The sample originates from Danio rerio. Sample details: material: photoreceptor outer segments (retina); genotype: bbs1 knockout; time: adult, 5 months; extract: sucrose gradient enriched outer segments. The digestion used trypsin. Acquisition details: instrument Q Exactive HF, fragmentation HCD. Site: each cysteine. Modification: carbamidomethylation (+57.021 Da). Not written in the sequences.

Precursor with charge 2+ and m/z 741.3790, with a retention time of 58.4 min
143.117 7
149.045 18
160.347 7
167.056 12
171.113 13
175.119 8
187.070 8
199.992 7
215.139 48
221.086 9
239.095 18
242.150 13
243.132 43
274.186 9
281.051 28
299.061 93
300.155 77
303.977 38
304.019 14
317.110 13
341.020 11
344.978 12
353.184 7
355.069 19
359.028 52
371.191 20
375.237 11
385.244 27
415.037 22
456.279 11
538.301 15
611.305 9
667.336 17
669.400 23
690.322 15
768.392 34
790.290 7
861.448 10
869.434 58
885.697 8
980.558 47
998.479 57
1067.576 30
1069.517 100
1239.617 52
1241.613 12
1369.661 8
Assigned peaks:
y9	1069.52
b3	300.16
y7	869.43
y8	998.48
y11	1239.62
a2	215.14
b2	243.13
y6	768.39
int. EGLA	371.19
y5	667.34
y4	538.30
int. GL	171.11
int. GLA	242.15
y3	375.24
y11-18^2	611.31
y2	274.19
y1	175.12
int. EG	187.07
int. GL-28	143.12
Best candidate: LEGLAETTEYTVR
Match confidence: secure
Chemical formula: C64H104N16O24 | Calculated mass: 1480.7409 Da | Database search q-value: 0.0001 | Taxon: Danio rerio | Observed mass: 1480.743 Da